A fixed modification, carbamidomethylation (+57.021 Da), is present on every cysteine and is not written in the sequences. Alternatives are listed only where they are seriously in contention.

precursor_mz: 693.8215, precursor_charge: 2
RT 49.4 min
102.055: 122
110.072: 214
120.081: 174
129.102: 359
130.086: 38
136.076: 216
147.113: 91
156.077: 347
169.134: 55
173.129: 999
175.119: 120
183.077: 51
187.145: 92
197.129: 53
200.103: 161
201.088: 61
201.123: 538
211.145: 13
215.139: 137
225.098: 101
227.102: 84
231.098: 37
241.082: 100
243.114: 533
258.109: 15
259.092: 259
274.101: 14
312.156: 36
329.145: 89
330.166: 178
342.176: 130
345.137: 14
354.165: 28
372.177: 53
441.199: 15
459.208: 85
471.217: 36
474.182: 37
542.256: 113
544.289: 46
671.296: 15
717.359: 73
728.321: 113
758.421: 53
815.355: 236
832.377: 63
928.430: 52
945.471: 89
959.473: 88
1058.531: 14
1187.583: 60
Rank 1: SLEELSGEAEVSH [confident, 99%]
Modifications: none
Chemical formula: C57H91N15O25
Share of listed intensity explained: 59%
Bond coverage: 10 of 12
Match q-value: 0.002
Measured neutral mass: 1385.628 Da
Residues the ladder does not order: S1-L2, V11-S12
Peak labels: 156.08 = y1+ | 342.18 = y3+ | 471.22 = y4+ | 542.26 = y5+ | 671.30 = y6+ | 728.32 = y7+ | 815.36 = y8+ | 928.43 = y9+ | 201.12 = b2+ | 330.17 = b3+ | 459.21 = b4+ | 225.10 = y2-H2O+ | 312.16 = b3-H2O+ | 441.20 = b4-H2O+ | 173.13 = a2+ | 183.08 = internal EA-H2O | 201.09 = internal EA | 231.10 = internal EE-CO | 241.08 = internal EE-H2O | 258.11 = internal GEA | 259.09 = internal EE | 274.10 = internal SGE | 354.17 = internal LEE-H2O | 372.18 = internal LEE | 102.06 = E immonium | 110.07 = H immonium

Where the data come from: The sample was prepared from Arabidopsis thaliana. Conditions of this sample: strain: Col-0; material: roots; treatment: naphthyl acetic acid; dose: 5 µM; time: 3 days after treatment (17 days growth); medium: 0.3x Murashige and Skoog, 1% sucrose, liquid; extract: anti-GFP co-immunoprecipitation of crosslinked microsomes. The protease used was trypsin. Instrument for these spectra: Q Exactive.